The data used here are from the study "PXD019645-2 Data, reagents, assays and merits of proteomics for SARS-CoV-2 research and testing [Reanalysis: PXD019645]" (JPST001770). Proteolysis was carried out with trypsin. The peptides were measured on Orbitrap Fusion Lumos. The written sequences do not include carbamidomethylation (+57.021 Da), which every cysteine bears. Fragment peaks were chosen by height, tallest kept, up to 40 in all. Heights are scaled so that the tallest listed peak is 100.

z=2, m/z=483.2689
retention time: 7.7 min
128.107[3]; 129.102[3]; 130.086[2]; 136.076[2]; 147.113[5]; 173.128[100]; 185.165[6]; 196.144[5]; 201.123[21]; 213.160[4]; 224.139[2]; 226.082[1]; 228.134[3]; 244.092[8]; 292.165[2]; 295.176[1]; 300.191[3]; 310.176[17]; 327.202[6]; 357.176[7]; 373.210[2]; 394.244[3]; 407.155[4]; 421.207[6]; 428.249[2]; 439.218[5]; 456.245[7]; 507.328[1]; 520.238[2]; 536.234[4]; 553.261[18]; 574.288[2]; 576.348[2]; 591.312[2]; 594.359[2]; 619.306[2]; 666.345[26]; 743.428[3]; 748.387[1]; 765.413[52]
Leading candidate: SIVLNEYK (confident)
Modifications: none
Molecular formula: C44H72N10O14
Calculated mass: 964.5229 Da
Share of listed intensity explained: 91%
Measured neutral mass: 964.523 Da
Order taken from the database: S1-I2
Fragment annotation: 147.113 [y1 +K], 310.176 [y2 +Y], 439.218 [y3 +E], 553.261 [y4 +N], 666.345 [y5 +L], 765.413 [y6 +V], 201.123 [b2 +SI], 300.191 [b3 +V], 129.102 [y1-18], 130.086 [y1-17], 292.165 [y2-18], 421.207 [y3-18], 536.234 [y4-17], 748.387 [y6-17], 173.128 [a2], 185.165 [int(IV-28)], 213.160 [int(IV)], 226.082 [int(NE-18)], 228.134 [int(LN)], 244.092 [int(NE)], 327.202 [int(VLN)], 357.176 [int(LNE)], 407.155 [int(NEY)], 456.245 [int(VLNE)], 520.238 [int(LNEY)], 136.076 [Imm-Y]